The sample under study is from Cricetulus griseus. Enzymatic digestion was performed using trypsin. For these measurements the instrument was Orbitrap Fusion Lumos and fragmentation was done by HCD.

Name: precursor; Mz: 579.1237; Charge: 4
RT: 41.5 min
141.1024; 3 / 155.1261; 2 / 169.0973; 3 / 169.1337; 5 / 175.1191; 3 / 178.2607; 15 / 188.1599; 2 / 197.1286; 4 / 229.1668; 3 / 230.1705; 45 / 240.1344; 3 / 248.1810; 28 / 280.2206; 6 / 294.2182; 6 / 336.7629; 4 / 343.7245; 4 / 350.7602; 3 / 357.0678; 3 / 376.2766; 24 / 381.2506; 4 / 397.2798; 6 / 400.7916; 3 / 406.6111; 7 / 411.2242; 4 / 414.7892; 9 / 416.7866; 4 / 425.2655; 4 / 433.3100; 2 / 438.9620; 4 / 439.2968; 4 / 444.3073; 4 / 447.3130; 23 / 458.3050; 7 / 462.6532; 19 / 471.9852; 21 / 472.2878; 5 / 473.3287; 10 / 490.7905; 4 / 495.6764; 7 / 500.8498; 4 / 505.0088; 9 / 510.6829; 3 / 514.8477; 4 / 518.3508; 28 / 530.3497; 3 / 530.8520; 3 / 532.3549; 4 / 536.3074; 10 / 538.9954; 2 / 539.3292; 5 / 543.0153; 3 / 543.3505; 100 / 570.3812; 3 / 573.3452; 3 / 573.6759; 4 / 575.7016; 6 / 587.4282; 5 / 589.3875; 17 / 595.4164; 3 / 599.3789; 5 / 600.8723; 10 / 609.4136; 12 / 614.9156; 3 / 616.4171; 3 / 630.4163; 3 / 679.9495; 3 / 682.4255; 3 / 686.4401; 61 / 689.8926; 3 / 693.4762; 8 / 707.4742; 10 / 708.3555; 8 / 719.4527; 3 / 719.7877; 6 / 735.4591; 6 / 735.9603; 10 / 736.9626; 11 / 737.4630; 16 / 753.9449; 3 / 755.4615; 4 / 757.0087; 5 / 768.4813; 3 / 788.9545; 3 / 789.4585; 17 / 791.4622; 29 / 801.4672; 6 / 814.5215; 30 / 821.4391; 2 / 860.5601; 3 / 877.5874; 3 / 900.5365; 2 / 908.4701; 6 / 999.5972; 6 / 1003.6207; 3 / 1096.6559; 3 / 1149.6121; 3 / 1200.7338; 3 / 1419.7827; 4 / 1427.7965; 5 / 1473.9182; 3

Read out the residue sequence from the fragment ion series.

The 4+ precursor at m/z 579.1237 corresponds to a neutral mass of 2312.466 Da.

y series, reading in from the C-terminus, initial value water plus a proton (19.018):
y1 376.2766: +357.2588 = K(+229.16)
y2 447.3130: +71.0364 = A
y3 518.3508: +71.0378 = A
y4 589.3875: +71.0367 = A
y5 686.4401: +97.0526 = P
y6 801.4672: +115.0271 = D
y7 900.5365: +99.0693 = V
y8 999.5972: +99.0607 = V
y9 1096.6559: +97.0587 = P
From the last y ion up to MH+: 1216.82 = an open gap

The b-ion series, read from the N-terminus, with a start of 1.007 (one proton):
b1 587.4282: +586.4209 = K(+229.16) with the terminal +229.16
b? 860.5601: +273.1319 = a gap consistent with C(+57.02) + L/I

From b 860.5601, y 1096.6559 and the neutral mass: 357.26 = K(+229.16)

From these steps alone: (tmt)-K(tmt){273.1319}K(tmt)PVVDPAAAK(tmt).

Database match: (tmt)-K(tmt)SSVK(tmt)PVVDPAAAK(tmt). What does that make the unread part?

SSV weighs 273.132, for the gap of 273.1319.
Whole peptide: calculated 2312.460 Da, measured 2312.466.

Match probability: 99%
What each peak is:
| m/z | ion |
|---|---|
| 141.10 | int PA-CO |
| 169.10 | int PA |
| 169.13 | int PV-CO |
| 197.13 | int PV |
| 230.17 | cleaved tag |
| 240.13 | int PAA |
| 294.22 | b(1)++ |
| 343.72 | y(5)++ |
| 376.28 | y(1) |
| 381.25 | b(3)++ |
| 406.61 | b(5)+++ |
| 411.22 | int PVVD |
| 438.96 | b(6)+++ |
| 439.30 | b(6)+++ isotope |
| 447.31 | y(2) |
| 471.99 | b(7)+++ |
| 505.01 | b(8)+++ |
| 518.35 | y(3) |
| 543.35 | b(9)+++ |
| 575.70 | b(10)+++ |
| 587.43 | b(1) |
| 589.39 | y(4) |
| 599.38 | b(11)+++ |
| 609.41 | b(5)++ |
| 686.44 | y(5) |
| 707.47 | b(7)++ |
| 757.01 | b(8)++ |
| 768.48 | y(11)-NH3++ |
| 801.47 | y(6) |
| 814.52 | b(9)++ |
| 860.56 | b(4) |
| 900.54 | y(7) |
| 999.60 | y(8) |
| 1096.66 | y(9) |
Probable second peptide in the scan: (tmt)-K(tmt)IQSLGDC(cam)K(tmt) [z=3] - y(2) 536.31, y(4) 708.36, y(5) 821.44, y(6) 908.47, y(8) 1149.61, b(7) 1200.73